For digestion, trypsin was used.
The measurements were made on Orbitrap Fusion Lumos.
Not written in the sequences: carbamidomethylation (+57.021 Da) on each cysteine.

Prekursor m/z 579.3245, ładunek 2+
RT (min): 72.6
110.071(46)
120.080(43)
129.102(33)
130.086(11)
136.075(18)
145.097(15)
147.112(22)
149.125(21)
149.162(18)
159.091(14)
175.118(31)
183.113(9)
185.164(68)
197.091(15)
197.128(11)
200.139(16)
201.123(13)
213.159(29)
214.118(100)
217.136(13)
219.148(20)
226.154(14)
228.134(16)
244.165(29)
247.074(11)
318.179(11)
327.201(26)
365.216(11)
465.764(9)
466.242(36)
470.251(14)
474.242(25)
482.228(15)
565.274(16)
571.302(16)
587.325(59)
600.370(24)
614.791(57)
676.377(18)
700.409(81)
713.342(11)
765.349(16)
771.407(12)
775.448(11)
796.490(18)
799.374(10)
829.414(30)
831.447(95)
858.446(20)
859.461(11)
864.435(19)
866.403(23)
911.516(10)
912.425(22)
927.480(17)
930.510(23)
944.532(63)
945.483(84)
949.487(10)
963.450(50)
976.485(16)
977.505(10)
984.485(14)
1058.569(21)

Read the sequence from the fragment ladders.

In neutral form, the 2+ precursor at m/z 579.3245 has a mass of 1156.634 Da.

For the y series, read from the C-terminus and start from water plus a proton (19.018):
y1 175.118: +156.100 = R
y 474.242: +299.124 = a gap, left open
y 587.325: +113.083 = L/I
y 700.409: +113.084 = L/I
y 831.447: +131.038 = M
y 944.532: +113.085 = L/I
y 1058.569: +114.037 = N
What remains between the final y ion and the whole peptide (MH+)? 99.07 = V

The b-ion series, read from the N-terminus, with a start of 1.007 (one proton):
b2 214.118: +213.111 = possibly G + R, or N + V (order not shown)
b3 327.201: +113.083 = L/I

Combined: VNLMLL[299.124]R. These steps give only the mass of each gap. L = Leu or Ile.

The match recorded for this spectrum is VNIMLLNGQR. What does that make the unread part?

NGQ weighs 299.123, for the gap of 299.124.
Its calculated mass is 1156.639 Da, and the precursor gives 1156.634.

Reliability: 0.99
Fragment matches: 175.118 (y1), 474.242 (y4), 587.325 (y5), 700.409 (y6), 831.447 (y7), 944.532 (y8), 1058.569 (y9), 214.118 (b2), 327.201 (b3), 197.091 (b2-NH3)
Likely also present: HGGTIPIVPTAEFQDR, charge 3, m/z 579.97; its peaks: 466.242 (b5), 565.274 (y4), 676.377 (b7), 765.349 (y6), 775.448 (b8), 866.403 (y7), 963.450 (y8)